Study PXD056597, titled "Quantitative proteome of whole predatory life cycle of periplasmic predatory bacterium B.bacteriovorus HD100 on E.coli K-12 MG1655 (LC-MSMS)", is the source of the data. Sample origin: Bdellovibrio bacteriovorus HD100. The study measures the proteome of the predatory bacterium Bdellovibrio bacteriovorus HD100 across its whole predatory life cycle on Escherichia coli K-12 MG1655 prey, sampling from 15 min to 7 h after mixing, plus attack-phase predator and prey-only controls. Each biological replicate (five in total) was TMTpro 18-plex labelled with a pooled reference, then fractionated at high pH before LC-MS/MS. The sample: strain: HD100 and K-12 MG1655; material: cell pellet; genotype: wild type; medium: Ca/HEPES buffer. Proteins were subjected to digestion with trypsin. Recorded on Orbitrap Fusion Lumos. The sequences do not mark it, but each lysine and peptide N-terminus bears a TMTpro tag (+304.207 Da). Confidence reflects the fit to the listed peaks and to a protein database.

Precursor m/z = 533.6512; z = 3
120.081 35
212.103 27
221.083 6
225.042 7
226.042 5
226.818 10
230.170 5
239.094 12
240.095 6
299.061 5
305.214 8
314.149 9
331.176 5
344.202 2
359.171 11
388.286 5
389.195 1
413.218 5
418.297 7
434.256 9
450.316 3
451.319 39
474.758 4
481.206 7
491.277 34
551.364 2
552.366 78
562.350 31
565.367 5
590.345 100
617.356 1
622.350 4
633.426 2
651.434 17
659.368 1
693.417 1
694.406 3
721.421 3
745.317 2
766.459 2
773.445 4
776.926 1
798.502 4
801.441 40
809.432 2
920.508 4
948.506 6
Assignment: EGVPNFVTK 0.99
Mods: only the fixed ones; Theoretical neutral mass: 1597.9325 Da; Mass error: -0.4 ppm; Share of listed intensity explained: 77%; Cleavages seen: 7 of 8; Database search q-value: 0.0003; Protein match: Thiol:disulfide interchange protein tlpA (resA, Q6MJ38); Location: 53-61; Organism: Bdellovibrio bacteriovorus; Measured neutral mass: 1597.932 Da; Residues whose order the peaks leave open: P4-N5
Annotation: 120.08 [immonium F]; 212.10 [internal PN]; 305.21 [cleaved tag]; 359.17 [internal PNF]; 434.26 [b1]; 451.32 [y1]; 491.28 [b2]; 552.37 [y2]; 562.35 [a3]; 590.35 [b3]; 633.43 [y3-H2O]; 651.43 [y3]; 773.45 [a5]; 798.50 [y4]; 801.44 [b5]; 920.51 [a6]; 948.51 [b6]